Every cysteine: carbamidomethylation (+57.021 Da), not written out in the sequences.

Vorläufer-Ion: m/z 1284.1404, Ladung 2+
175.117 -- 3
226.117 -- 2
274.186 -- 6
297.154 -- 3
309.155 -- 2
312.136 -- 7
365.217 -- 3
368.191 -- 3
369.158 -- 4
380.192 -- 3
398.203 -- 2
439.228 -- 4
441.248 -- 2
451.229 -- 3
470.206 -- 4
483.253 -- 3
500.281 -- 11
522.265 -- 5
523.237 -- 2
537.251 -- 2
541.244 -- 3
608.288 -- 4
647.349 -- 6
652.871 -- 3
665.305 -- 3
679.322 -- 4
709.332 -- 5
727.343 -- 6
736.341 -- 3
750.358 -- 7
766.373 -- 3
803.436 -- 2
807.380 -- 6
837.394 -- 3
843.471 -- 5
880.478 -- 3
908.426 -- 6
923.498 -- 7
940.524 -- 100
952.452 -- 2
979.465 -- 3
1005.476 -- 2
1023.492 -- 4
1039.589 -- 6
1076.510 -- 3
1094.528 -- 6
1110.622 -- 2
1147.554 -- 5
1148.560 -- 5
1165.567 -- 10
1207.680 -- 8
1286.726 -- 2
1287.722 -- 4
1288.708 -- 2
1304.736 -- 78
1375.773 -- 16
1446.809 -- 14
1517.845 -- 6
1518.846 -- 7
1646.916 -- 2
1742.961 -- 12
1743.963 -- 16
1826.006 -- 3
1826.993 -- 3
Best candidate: SVATGPMT[Phospho]PQAAAPPAVPPVFPEVR (fair, 75%); or S[Phospho]VATGPMTPQAAAPPAVPPVFPEVR (speculative, 15%); or SVAT[Phospho]GPMTPQAAAPPAVPPVFPEVR (speculative, 10%)
Same sequence; the site is what is uncertain.
Protein: G protein-regulated inducer of neurite outgrowth 1 (Gprin1, Q3UNH4); Species: Mus musculus
Explained peaks for the leading candidate:
  175.12 y1
  226.12 PQ internal
  274.19 y2
  297.15 PQA internal
  365.22 PPAV internal
  368.19 PQAA internal
  398.20 b5-18
  439.23 PQAAA internal
  441.25 PPVF internal
  483.25 y4-17
  500.28 y4
  647.35 y5
  652.87 y12^2
  727.34 b8-98
  843.47 y7
  923.50 y8-17
  940.52 y8
  952.45 b10-98
  1023.49 b11-98
  1039.59 y9
  1094.53 b12-98
  1110.62 y10
  1165.57 b13-98
  1207.68 y11
  1286.73 y12-18
  1287.72 y12-18 isotope
  1304.74 y12
  1375.77 y13
  1446.81 y14
  1517.85 y15
  1518.85 y15 isotope
  1742.96 y17
  1743.96 y17 isotope
  1826.01 y18-98

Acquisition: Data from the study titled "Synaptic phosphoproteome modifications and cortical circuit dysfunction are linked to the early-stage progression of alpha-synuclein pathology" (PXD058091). The analysed material came from Mus musculus. The sample: strain: C57; material: sensorimotor cortex homogenate; treatment: alpha-synuclein preformed fibrils; time: 3 months post-injection; extract: phosphopeptide enrichment (PolyMAC). Proteins were proteolysed with trypsin. Spectra were recorded on Orbitrap Fusion Lumos using HCD fragmentation.